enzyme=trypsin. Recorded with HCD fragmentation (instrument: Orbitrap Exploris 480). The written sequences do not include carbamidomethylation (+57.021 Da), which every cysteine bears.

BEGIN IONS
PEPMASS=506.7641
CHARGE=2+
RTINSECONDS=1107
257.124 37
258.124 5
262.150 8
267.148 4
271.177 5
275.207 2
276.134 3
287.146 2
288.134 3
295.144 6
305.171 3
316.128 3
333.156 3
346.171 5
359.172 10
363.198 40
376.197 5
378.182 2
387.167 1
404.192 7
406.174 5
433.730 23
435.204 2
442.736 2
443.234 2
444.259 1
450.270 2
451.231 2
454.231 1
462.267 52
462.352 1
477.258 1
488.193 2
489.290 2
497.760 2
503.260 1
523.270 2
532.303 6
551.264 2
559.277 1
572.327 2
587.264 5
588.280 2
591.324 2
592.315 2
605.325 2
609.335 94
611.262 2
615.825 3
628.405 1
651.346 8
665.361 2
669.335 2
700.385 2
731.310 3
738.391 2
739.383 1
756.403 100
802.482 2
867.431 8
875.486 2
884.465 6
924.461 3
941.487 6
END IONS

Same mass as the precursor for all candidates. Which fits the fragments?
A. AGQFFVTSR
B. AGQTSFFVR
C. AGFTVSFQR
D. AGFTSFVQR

Answer: A
Count the b and y ions that match: 12 for A, 5 for B, 4 for C and 4 for D.

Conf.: 0.99
Fragment ions: b3 257.124; y2 262.150; int. FF-CO 267.148; int. QF 276.134; int. FF 295.144; y5 2+ 305.171; int. GQF 333.156; y3-NH3 346.171; y3 363.198; a4 376.197; b4-NH3 387.167; b4 404.192; y7-H2O 2+ 433.730; y7 2+ 442.736; y7 2+ iso1 443.234; y4-H2O 444.259; y4 462.267; parent-H2O 2+ 497.760; a5 523.270; b5 551.264; y5-H2O 591.324; y5-NH3 592.315; y5 609.335; y6-H2O 738.391; y6-NH3 739.383; y6 756.403; y7-NH3 867.431; y7 884.465; y8-NH3 924.461; y8 941.487